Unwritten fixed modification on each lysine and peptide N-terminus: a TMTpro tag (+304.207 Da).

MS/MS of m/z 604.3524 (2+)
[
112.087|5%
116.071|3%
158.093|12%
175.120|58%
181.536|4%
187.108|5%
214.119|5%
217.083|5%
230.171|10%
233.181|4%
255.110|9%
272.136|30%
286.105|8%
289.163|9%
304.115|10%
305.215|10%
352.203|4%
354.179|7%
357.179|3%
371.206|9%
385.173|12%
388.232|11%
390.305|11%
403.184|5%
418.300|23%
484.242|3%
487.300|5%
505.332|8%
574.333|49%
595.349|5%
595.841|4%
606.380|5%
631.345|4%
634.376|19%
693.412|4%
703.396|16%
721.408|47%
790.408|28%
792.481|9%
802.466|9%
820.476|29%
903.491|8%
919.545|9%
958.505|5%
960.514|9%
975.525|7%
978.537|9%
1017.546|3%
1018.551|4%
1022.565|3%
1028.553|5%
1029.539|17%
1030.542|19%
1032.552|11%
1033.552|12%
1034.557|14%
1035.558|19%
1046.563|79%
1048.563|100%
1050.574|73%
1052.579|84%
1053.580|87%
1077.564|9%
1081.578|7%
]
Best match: LSESVVNR
Confidence: firm, 99%
Chemical formula: C45[13C]7H91N13[15N]2O17 | Theoretical neutral mass: 1206.6893 Da | Error: +0.8 ppm | Cleavages seen: 7 of 7 | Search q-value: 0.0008 | Protein match: MICOS complex subunit Mic25 (Chchd6, Q91VN4) | Protein positions: 30-37 | Organism: Mus musculus
Assignments:
[
112.087|5% "Imm-R-17"
116.071|3% "unassigned"
158.093|12% "y1-17"
175.120|58% "y1"
181.536|4% "unassigned"
187.108|5% "unassigned"
214.119|5% "unassigned"
217.083|5% "unassigned"
230.171|10% "unassigned"
233.181|4% "unassigned"
255.110|9% "unassigned"
272.136|30% "y2-17"
286.105|8% "internal-SES-18"
289.163|9% "y2"
304.115|10% "internal-SES"
305.215|10% "tag ion"
352.203|4% "unassigned"
354.179|7% "unassigned"
357.179|3% "unassigned"
371.206|9% "y3-17"
385.173|12% "unassigned"
388.232|11% "y3"
390.305|11% "a1"
403.184|5% "internal-SESV"
418.300|23% "b1"
484.242|3% "unassigned"
487.300|5% "y4"
505.332|8% "b2"
574.333|49% "y5"
595.349|5% "precursor-18^2"
595.841|4% "precursor-17^2"
606.380|5% "a3"
631.345|4% "unassigned"
634.376|19% "b3"
693.412|4% "a4"
703.396|16% "b4-18"
721.408|47% "b4"
790.408|28% "y7"
792.481|9% "a5"
802.466|9% "b5-18"
820.476|29% "b5"
903.491|8% "unassigned"
919.545|9% "b6"
958.505|5% "unassigned"
960.514|9% "unassigned"
975.525|7% "unassigned"
978.537|9% "unassigned"
1017.546|3% "unassigned"
1018.551|4% "unassigned"
1022.565|3% "unassigned"
1028.553|5% "unassigned"
1029.539|17% "unassigned"
1030.542|19% "unassigned"
1032.552|11% "unassigned"
1033.552|12% "unassigned"
1034.557|14% "unassigned"
1035.558|19% "unassigned"
1046.563|79% "unassigned"
1048.563|100% "unassigned"
1050.574|73% "unassigned"
1052.579|84% "unassigned"
1053.580|87% "unassigned"
1077.564|9% "unassigned"
1081.578|7% "unassigned"
]

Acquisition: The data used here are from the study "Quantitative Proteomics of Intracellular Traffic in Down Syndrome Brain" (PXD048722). The specimen is from Mus musculus. The study asks whether chronic fluoxetine treatment in young adulthood changes the synaptic proteome of the cerebral cortex in the Ts65Dn Down syndrome mouse model compared with euploid littermates. Male trisomic and euploid mice received fluoxetine or water from 28 to 88 days of age (4 per group), and synaptic fractions were compared by multiplexed quantitative proteomics. Recorded for this sample: strain: Ts65Dn x B6C3F1 offspring; material: cerebral cortex synaptic fraction; extract: Triton-insoluble synaptic fraction. The proteins underwent trypsin digestion. Acquisition was done on Orbitrap Fusion.